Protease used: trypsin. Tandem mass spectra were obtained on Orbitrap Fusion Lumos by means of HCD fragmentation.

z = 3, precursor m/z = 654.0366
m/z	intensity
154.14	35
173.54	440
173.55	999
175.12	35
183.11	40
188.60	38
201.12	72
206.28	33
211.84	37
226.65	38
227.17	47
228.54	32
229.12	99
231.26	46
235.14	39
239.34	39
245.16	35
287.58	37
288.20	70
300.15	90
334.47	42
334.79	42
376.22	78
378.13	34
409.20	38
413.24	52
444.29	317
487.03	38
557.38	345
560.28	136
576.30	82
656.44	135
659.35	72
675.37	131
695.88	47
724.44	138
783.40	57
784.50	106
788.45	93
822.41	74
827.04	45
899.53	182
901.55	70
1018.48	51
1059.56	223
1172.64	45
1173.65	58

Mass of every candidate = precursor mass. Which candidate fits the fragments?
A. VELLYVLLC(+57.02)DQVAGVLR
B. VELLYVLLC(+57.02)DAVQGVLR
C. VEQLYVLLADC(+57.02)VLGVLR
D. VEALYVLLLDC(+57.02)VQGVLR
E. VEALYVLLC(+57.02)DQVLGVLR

VEALYVLLC(+57.02)DQVLGVLR (E). Count of matched b and y ions: 4 for A, 4 for B, 6 for C, 12 for D and 15 for E.

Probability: 0.99
Explained peaks: {"175.12": "y1", "201.12": "a2", "227.17": "LL internal", "229.12": "b2", "288.20": "y2", "300.15": "b3", "376.22": "LYV internal", "413.24": "b4", "444.29": "y4", "557.38": "y5", "576.30": "b5", "656.44": "y6", "675.37": "b6", "784.50": "y7", "788.45": "b7", "899.53": "y8", "1059.56": "y9", "1172.64": "y10", "1173.65": "y10 M+1"}